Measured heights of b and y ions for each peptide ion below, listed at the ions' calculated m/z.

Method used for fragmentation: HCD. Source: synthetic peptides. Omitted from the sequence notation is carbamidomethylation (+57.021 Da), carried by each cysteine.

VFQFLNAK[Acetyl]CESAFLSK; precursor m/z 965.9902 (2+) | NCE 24
147.113 -> I=9 <y1>
234.145 -> I=35 <y2>
247.144 -> I=14 <b2>
347.229 -> I=24 <y3>
375.203 -> I=55 <b3>
494.297 -> I=27 <y4>
522.271 -> I=28 <b4>
565.334 -> I=9 <y5>
635.355 -> I=21 <b5>
652.366 -> I=14 <y6>
705.358 -> I=3 <y12++>
749.398 -> I=12 <b6>
778.893 -> I=10 <y13++>
781.409 -> I=14 <y7>
820.435 -> I=18 <b7>
842.922 -> I=35 <y14++>
916.456 -> I=7 <y15++>
941.440 -> I=51 <y8>
990.541 -> I=12 <b8>
1111.545 -> I=55 <y9>
1182.582 -> I=50 <y10>
1279.614 -> I=10 <b10>
1296.625 -> I=100 <y11>
1409.709 -> I=46 <y12>
1437.683 -> I=3 <b12>
1556.778 -> I=37 <y13>
1584.752 -> I=6 <b13>
1684.836 -> I=6 <y14>
1697.836 -> I=6 <b14>

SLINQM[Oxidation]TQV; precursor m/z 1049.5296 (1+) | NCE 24
201.123 -> I=5 <b2>
246.145 -> I=10 <y2>
314.207 -> I=6 <b3>
494.228 -> I=35 <y4>
556.309 -> I=33 <b5>
622.286 -> I=46 <y5>
703.344 -> I=71 <b6>
736.329 -> I=81 <y6>
804.392 -> I=61 <b7>
849.413 -> I=42 <y7>
932.451 -> I=100 <b8>

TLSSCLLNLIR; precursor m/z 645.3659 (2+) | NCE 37
175.119 -> I=24 <y1>
215.139 -> I=35 <b2>
288.203 -> I=9 <y2>
302.171 -> I=4 <b3>
401.287 -> I=8 <y3>
515.330 -> I=24 <y4>
628.414 -> I=36 <y5>
741.498 -> I=26 <y6>
901.529 -> I=24 <y7>
988.561 -> I=32 <y8>
1075.593 -> I=100 <y9>
1188.677 -> I=1 <y10>

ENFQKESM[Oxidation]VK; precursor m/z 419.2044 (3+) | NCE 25
147.113 -> I=16 <y1>
240.628 -> I=4 <y4++>
244.093 -> I=6 <b2>
246.181 -> I=11 <y2>
369.197 -> I=82 <y6++>
393.217 -> I=17 <y3>
433.226 -> I=21 <y7++>
480.249 -> I=62 <y4>
506.760 -> I=100 <y8++>
563.782 -> I=31 <y9++>
609.291 -> I=46 <y5>
737.386 -> I=17 <y6>
865.445 -> I=2 <y7>

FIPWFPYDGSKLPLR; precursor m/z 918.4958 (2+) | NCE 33
175.119 -> I=3 <y1>
261.160 -> I=6 <b2>
358.213 -> I=1 <b3>
385.256 -> I=7 <y3>
498.340 -> I=3 <y4>
524.793 -> I=1 <y9++>
573.319 -> I=19 <y10++>
626.435 -> I=2 <y5>
646.854 -> I=24 <y11++>
691.360 -> I=2 <b5>
713.467 -> I=1 <y6>
739.893 -> I=3 <y12++>
770.488 -> I=21 <y7>
788.413 -> I=25 <b6>
885.515 -> I=6 <y8>
1048.579 -> I=6 <y9>
1145.631 -> I=100 <y10>
1292.700 -> I=29 <y11>
1478.779 -> I=4 <y12>
1575.832 -> I=12 <y13>

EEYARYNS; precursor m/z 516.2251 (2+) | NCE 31
106.050 -> I=16 <y1>
220.093 -> I=8 <y2>
259.092 -> I=23 <b2>
383.156 -> I=2 <y3>
387.182 -> I=14 <y6++>
539.257 -> I=30 <y4>
610.294 -> I=64 <y5>
649.294 -> I=5 <b5>
773.358 -> I=100 <y6>
812.357 -> I=4 <b6>
902.400 -> I=6 <y7>
926.400 -> I=3 <b7>

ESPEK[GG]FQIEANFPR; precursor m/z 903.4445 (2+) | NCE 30
175.119 -> I=3 <y1>
217.082 -> I=2 <b2>
272.172 -> I=26 <y2>
314.135 -> I=2 <b3>
419.240 -> I=12 <y3>
443.177 -> I=2 <b4>
533.283 -> I=12 <y4>
604.320 -> I=30 <y5>
682.359 -> I=16 <y10++>
685.315 -> I=5 <b5>
733.363 -> I=53 <y6>
746.881 -> I=3 <y11++>
795.407 -> I=100 <y12++>
832.384 -> I=4 <b6>
838.923 -> I=6 <y13++>
846.447 -> I=47 <y7>
960.442 -> I=2 <b7>
974.505 -> I=58 <y8>
1073.526 -> I=2 <b8>
1121.574 -> I=74 <y9>
1363.712 -> I=11 <y10>
1492.754 -> I=5 <y11>
1589.807 -> I=2 <y12>

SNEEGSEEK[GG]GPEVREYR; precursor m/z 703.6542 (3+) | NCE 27
202.082 -> I=27 <b2>
331.125 -> I=14 <b3>
338.182 -> I=7 <y2>
361.701 -> I=3 <y5++>
460.167 -> I=6 <b4>
474.749 -> I=3 <y7++>
503.259 -> I=19 <y8++>
624.328 -> I=12 <y9++>
688.849 -> I=14 <y10++>
722.394 -> I=2 <y5>
753.371 -> I=16 <y11++>
796.887 -> I=23 <y12++>
825.398 -> I=100 <y13++>
886.390 -> I=2 <b15++>
889.919 -> I=68 <y14++>
954.440 -> I=55 <y15++>
1104.444 -> I=2 <b9>